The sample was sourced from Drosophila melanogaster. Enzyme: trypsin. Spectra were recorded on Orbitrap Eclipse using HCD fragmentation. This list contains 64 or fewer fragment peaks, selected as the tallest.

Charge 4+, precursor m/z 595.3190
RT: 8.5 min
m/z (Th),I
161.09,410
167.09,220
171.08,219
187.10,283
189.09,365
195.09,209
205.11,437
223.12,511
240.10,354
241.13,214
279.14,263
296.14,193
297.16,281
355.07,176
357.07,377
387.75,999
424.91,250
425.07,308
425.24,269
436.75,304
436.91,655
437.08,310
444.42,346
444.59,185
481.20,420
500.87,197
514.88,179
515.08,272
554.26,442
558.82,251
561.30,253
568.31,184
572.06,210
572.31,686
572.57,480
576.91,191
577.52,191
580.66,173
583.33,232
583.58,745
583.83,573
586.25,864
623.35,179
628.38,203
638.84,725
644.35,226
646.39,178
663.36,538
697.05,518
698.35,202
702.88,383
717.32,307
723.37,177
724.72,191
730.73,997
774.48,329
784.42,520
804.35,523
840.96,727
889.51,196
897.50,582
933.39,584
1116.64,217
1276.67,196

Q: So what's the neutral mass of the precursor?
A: 2377.247 Da [(m/z − 1.00728) × 4].

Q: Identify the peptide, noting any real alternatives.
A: STTTGHLIYKC(cam)GGIDKRTIEK
Estimated confidence: 99%

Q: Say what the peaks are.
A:
ion	m/z
a2	161.09
b2-H2O	171.08
b2	189.09
int(TGH)	296.14
y6++	387.75
y7-NH3++	436.75
y10++	558.82
y5-H2O	628.38
y11++	638.84
y16+++	644.35
y5	646.39
y17+++	663.36
y18+++	697.05
b7	698.35
y12++	702.88
y19+++	730.73
y6	774.48
y13++	784.42
y14++	840.96
y7	889.51
y15++	897.50
y10	1116.64
y11	1276.67

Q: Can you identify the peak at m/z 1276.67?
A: m/z 1276.67 is labelled y11, which refers to the last 11 residues (CGGIDKRTIEK), charge 1+.